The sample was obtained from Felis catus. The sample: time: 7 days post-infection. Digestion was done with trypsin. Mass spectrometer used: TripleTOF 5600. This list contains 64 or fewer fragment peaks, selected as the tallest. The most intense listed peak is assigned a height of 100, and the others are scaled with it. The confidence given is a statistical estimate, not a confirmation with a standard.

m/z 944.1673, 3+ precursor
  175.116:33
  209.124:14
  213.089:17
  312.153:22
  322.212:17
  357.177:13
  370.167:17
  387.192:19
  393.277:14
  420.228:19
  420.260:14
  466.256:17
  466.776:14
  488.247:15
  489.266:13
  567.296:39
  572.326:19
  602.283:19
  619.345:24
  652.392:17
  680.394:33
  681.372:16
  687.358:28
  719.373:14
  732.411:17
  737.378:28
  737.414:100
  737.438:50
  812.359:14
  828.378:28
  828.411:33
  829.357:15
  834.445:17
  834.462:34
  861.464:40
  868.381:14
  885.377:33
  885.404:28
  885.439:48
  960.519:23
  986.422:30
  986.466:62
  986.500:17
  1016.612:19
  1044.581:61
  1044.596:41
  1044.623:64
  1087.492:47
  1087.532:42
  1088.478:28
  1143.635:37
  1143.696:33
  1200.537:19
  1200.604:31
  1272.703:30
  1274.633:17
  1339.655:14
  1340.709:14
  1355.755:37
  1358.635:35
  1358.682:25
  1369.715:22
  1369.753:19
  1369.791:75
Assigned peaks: y1 +R = 175.116 | y3 +PD = 387.192 | y4 +T = 488.247 | y5 +N = 602.283 | y7 +PE = 828.378 | y8 +G = 885.404 | y9 +T = 986.466 | y10 +T = 1087.492 | y11 +L = 1200.604 | y13 +SA = 1358.635 | b2 +[+304.2054]-DF = 567.296 | b3 +L = 680.394 | b4 +G = 737.414 | b5 +P = 834.462 | b7 +PL = 1044.596 | b9 +VE = 1272.703 | y3-NH3 = 370.167 | y8-NH3 = 868.381 | y17-NH3 2+ = 885.439 | b10-H2O = 1355.755 | a3 = 652.392 | int. TTGP = 357.177
Possible peptides:
1. [+304.2054]-DFLGPPLVETVSALTTGPENTPDR: 99%
Modifications: an iTRAQ 8-plex tag on the N-terminus; Theoretical neutral mass: 2829.4703 Da; Precursor mass error: +3.4 ppm; Share of listed intensity explained: 41%; Bond coverage: 16 of 23; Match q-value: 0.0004; Protein's organism: Felis catus; Measured neutral mass: 2829.480 Da